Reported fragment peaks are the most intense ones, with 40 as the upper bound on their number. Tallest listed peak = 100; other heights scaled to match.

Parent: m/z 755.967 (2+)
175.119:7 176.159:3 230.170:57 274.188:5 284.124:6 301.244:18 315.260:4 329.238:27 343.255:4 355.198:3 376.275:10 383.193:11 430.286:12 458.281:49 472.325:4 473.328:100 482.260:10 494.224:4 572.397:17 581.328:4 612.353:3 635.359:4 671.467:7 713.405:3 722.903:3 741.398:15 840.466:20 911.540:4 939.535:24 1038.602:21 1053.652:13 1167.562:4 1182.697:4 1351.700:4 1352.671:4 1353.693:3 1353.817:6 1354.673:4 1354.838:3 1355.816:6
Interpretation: [TMT6plex]-VEPGEVVVPK[TMT6plex]
ID confidence: firm, 99%
Competing matches: -
Intensity explained: 85%; Bonds covered: 8 of 9; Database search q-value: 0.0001; Organism: Rattus norvegicus
Peak annotations:
175.119 7 ?
176.159 3 ?
230.170 57 whole tag
274.188 5 ?
284.124 6 EPG internal
301.244 18 a1
315.260 4 ?
329.238 27 b1
343.255 4 ?
355.198 3 ?
376.275 10 y1
383.193 11 PGEV internal
430.286 12 a2
458.281 49 b2
472.325 4 ?
473.328 100 y2
482.260 10 PGEVV internal
494.224 4 ?
572.397 17 y3
581.328 4 PGEVVV internal
612.353 3 b4
635.359 4 ?
671.467 7 y4
713.405 3 a5
722.903 3 ?
741.398 15 b5
840.466 20 b6
911.540 4 a7
939.535 24 b7
1038.602 21 b8
1053.652 13 y8
1167.562 4 ?
1182.697 4 y9
1351.700 4 ?
1352.671 4 ?
1353.693 3 ?
1353.817 6 ?
1354.673 4 ?
1354.838 3 ?
1355.816 6 ?

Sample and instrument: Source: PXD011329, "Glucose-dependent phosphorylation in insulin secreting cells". Sample organism: Rattus norvegicus. Experimental condition: strain: INS-1E; material: cell lysate; medium: Krebs-Ringer bicarbonate HEPES buffer; multiplexed conditions: high glucose 16.7 mM and low glucose 2.5 mM at 5, 30 and 60 min. Enzymatic digestion was performed using trypsin. The experiment used LTQ Orbitrap Elite as its mass spectrometer.